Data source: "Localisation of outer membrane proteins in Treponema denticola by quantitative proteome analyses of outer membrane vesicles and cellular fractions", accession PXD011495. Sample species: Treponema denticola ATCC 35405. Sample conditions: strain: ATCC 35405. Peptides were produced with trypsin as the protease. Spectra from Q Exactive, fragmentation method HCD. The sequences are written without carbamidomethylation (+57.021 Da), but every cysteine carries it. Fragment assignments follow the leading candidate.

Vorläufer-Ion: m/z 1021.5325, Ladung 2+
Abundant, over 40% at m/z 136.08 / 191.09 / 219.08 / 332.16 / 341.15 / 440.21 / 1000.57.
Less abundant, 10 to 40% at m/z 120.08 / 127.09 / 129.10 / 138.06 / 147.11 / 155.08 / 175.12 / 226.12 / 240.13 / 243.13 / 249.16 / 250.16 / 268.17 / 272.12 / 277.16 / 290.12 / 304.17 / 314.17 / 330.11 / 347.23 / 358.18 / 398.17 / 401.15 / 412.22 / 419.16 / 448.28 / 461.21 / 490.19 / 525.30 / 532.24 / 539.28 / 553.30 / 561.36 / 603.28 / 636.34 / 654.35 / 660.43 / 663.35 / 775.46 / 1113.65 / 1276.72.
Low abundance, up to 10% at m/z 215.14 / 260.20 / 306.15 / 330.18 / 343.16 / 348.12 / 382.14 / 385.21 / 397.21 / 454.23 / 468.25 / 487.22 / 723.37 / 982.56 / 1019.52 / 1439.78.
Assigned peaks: 147.11 (y1 +K), 260.20 (y2 +L), 347.23 (y3 +S), 448.28 (y4 +T), 561.36 (y5 +L), 660.43 (y6 +V), 775.46 (y7 +D), 1000.57 (y9 +PQ), 1113.65 (y10 +L), 1276.72 (y11 +Y), 1439.78 (y12 +Y), 219.08 (b2 +M(+15.99)A), 332.16 (b3 +I), 461.21 (b4 +E), 532.24 (b5 +A), 603.28 (b6 +A), 129.10 (y1-H2O), 982.56 (y9-H2O), 155.08 (b2-CH4SO), 268.17 (b3-CH4SO), 397.21 (b4-CH4SO), 468.25 (b5-CH4SO), 539.28 (b6-CH4SO), 191.09 (a2), 304.17 (a3), 215.14 (int LT), 226.12 (int PQ), 243.13 (int IE), 249.16 (int YL-CO), 272.12 (int EAA), 277.16 (int YL), 306.15 (int AAY), 314.17 (int AIE), 341.15 (int PQD), 343.16 (int QDV), 385.21 (int AIEA), 398.17 (int AYY), 440.21 (int PQDV), 454.23 (int LPQD), 553.30 (int PQDVL), 654.35 (int PQDVLT), 136.08 (Y immonium)
Candidate: M(+15.99)AIEAAYYLPQDVLTSLK
Posterior probability: 99%
Mods: oxidation on M1; Calculated monoisotopic mass: 2041.0442 Da; Precursor error: +3.1 ppm; Intensity explained: 78%; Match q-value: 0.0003; Organism: Treponema denticola; Precursor neutral mass: 2041.050 Da; Order taken from the database: M1-A2, P10-Q11